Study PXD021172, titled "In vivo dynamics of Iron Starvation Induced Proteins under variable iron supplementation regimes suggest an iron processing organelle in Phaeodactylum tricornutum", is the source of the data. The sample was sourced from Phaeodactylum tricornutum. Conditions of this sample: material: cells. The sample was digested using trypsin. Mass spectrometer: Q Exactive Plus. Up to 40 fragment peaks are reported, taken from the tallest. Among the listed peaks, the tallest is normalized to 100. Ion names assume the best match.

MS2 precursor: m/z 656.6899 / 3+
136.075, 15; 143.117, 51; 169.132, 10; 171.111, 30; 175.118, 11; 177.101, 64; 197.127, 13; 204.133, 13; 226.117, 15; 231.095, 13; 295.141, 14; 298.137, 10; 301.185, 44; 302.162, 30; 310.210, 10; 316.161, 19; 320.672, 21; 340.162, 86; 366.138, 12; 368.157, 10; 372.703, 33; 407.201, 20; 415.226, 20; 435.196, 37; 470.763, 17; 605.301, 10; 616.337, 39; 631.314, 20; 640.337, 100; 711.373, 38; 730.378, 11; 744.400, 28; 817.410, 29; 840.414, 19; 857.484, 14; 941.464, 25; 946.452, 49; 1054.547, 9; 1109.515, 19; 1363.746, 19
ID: none found
Observed mass: 1967.048 Da